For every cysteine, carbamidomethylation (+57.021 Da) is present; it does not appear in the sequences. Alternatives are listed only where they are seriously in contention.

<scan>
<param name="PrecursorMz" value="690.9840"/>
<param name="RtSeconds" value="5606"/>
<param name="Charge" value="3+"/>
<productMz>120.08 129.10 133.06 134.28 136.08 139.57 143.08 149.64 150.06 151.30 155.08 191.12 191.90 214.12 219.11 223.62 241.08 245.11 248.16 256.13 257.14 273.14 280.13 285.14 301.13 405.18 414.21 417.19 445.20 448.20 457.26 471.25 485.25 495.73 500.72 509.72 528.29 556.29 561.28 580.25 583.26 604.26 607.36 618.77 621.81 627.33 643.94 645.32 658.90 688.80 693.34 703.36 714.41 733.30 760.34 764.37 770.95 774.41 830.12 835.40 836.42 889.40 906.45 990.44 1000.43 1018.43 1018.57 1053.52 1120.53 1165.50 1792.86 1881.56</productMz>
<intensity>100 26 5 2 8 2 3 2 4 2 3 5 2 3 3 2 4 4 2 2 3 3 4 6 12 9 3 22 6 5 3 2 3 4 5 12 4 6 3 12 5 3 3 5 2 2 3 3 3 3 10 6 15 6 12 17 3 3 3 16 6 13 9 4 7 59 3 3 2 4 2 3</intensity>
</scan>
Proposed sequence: DGLKGSSDEEFAAALYHFN - very strong
Mods: none; Calculated monoisotopic mass: 2069.9330 Da; Precursor mass error: -1.4 ppm; Neutral mass: 2069.930 Da; Cleavage: one end was not made by the enzyme
Peak assignments:
120.08,Imm-F
133.06,y1
136.08,Imm-Y
143.08,internal-AA
191.12,internal-FA-CO
214.12,internal-AAA
219.11,internal-FA
257.14,internal-HF-CO
273.14,internal-YH-CO
280.13,y2
285.14,internal-HF
301.13,internal-YH
414.21,internal-LYH
417.19,y3
445.20,b9 2+
448.20,internal-YHF
471.25,b5
485.25,internal-ALYH
500.72,b10-H2O 2+
509.72,b10 2+
561.28,internal-LYHF
580.25,y4
583.26,b11 2+
618.77,b12 2+
645.32,b7
693.34,y5
760.34,b8
764.37,y6
889.40,b9
906.45,y8
990.44,a10
1000.43,b10-H2O
1018.43,b10
1053.52,y9
1165.50,b11

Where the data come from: The proteins had been digested by Asp-N. Acquisition: HCD on Orbitrap Exploris 480.